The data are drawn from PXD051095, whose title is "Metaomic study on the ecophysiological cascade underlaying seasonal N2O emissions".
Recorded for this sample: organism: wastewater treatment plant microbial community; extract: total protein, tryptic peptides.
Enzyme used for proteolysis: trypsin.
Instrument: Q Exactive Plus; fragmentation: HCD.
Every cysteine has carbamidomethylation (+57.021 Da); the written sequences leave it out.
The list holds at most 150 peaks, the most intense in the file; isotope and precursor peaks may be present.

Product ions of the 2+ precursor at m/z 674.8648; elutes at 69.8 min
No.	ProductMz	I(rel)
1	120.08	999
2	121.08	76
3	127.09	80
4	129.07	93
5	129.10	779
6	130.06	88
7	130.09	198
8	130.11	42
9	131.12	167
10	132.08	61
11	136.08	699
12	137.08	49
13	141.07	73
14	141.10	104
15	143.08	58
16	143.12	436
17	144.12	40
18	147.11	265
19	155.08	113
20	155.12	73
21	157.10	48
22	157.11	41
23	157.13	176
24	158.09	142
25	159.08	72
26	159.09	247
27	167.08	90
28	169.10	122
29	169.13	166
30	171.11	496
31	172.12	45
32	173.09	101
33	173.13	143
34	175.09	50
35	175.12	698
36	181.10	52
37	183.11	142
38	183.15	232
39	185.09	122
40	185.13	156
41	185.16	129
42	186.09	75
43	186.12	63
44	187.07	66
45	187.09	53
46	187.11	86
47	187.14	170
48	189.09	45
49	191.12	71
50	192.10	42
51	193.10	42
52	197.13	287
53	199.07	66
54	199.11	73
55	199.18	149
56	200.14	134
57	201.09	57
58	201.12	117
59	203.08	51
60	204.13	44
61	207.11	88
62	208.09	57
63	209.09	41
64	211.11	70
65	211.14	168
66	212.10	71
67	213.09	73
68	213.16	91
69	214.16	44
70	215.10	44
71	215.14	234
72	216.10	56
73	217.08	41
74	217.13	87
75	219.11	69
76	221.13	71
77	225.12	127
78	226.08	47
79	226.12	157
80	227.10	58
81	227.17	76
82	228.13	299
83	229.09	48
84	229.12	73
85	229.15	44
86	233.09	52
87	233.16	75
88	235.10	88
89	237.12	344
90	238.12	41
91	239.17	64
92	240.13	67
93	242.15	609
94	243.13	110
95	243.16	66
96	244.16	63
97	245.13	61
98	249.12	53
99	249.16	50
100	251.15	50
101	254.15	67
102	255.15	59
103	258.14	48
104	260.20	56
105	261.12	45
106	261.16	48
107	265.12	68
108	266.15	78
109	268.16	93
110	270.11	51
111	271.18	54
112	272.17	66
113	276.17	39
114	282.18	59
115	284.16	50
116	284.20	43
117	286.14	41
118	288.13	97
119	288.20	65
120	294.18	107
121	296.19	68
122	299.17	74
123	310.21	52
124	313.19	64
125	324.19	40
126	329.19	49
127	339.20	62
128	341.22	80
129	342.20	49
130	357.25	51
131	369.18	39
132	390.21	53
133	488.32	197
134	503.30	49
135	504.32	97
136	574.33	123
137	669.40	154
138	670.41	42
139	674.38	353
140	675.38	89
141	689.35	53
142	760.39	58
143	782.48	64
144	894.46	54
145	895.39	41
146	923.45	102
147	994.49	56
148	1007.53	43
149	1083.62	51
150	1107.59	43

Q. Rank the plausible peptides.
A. GLALAYADAIGGTR, 99%

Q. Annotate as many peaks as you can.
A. 175.12 = y1+, 276.17 = y2+, 390.21 = y4+, 503.30 = y5+, 574.33 = y6+, 689.35 = y7+, 760.39 = y8+, 923.45 = y9+, 994.49 = y10+, 171.11 = b2+, 242.15 = b3+, 157.11 = y1-H2O+, 158.09 = y1-NH3+, 143.12 = a2+, 214.16 = a3+, 216.10 = int(GGT), 228.13 = int(IGG), 299.17 = int(AIGG), 136.08 = immonium Y, 137.08 = immonium Y M+1, 144.12 = a2+ M+1, 172.12 = b2+ M+1